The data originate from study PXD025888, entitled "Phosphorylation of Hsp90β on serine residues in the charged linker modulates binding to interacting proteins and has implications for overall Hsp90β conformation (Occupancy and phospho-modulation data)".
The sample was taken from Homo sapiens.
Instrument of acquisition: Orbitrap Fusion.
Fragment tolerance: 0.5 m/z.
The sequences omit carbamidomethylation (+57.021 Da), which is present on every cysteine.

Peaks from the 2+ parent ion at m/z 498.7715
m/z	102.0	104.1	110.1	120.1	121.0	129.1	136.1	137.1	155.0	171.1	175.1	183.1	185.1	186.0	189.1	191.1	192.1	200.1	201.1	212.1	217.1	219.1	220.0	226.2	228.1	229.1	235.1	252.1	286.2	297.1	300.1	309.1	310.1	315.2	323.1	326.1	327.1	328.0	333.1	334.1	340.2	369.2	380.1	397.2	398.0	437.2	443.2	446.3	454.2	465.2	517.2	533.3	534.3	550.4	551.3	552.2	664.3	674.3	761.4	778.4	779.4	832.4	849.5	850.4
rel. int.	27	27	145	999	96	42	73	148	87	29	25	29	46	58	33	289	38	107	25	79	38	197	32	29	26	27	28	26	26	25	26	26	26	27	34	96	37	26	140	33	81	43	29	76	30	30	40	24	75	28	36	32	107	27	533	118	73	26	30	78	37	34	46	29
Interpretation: FANLPNNAK(+8)
ID confidence: confident
Modified residues: a heavy SILAC label on K9 | Elemental formula: C38[13C]6H69N11[15N]2O13 | Intensity explained: 46% | Cleavages seen: 8 of 8 | Organism: Homo sapiens | Order not fixed by the main ion series: none
Fragment matches: 155.0 = y1 | 226.2 = y2 | 340.2 = y3 | 454.2 = y4 | 551.3 = y5 | 664.3 = y6 | 778.4 = y7 | 849.5 = y8 | 219.1 = b2 | 333.1 = b3 | 446.3 = b4 | 137.1 = y1-H2O | 323.1 = y3-NH3 | 437.2 = y4-NH3 | 533.3 = y5-H2O | 534.3 = y5-NH3 | 761.4 = y7-NH3 | 832.4 = y8-NH3 | 315.2 = b3-H2O | 191.1 = a2 | 552.2 = y5 M+1 | 779.4 = y7 M+1 | 850.4 = y8 M+1